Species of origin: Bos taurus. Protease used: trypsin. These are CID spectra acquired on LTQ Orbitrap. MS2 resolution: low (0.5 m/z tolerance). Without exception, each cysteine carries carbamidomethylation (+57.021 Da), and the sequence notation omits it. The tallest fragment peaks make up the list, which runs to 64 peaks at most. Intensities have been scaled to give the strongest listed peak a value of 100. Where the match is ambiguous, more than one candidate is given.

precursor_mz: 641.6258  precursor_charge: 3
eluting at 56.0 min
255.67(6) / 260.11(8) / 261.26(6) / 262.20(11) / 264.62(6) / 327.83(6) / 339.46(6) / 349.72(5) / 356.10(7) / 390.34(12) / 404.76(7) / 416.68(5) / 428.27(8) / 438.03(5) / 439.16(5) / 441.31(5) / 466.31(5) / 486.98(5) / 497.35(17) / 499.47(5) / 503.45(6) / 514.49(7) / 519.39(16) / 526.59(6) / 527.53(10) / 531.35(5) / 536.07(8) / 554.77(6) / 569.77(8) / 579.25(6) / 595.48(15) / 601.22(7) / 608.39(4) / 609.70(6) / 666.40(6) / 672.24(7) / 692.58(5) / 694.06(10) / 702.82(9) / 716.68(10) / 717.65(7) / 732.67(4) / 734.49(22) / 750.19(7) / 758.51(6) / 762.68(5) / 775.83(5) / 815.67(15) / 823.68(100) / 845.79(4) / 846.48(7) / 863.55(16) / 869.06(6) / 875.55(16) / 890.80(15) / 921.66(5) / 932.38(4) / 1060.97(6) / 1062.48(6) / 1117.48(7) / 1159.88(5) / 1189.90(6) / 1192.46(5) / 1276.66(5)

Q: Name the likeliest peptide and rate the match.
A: {"MKPAMETAAEENTEQSR": "firm, 99%"}

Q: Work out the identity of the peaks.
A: b2 at 260.11 | y2 at 262.20 | y3 at 390.34 | b4 at 428.27 | b9^2 at 466.31 | y4 at 519.39 | b11^2 at 595.48 | b13-H2O^2 at 694.06 | b13^2 at 702.82 | y6 at 734.49 | y15-H2O^2 at 823.68 | y7-NH3 at 846.48 | y7 at 863.55

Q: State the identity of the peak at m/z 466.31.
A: The annotation at m/z 466.31 is b9^2, which stands for the first 9 residues (MKPAMETAA), charge 2+.

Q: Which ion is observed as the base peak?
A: The ion observed at m/z 823.68 is y15-H2O^2. It represents the last 15 residues (PAMETAAEENTEQSR), charge 2+ after loss of water.

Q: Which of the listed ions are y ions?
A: y2, y3, y4, y6 and y7.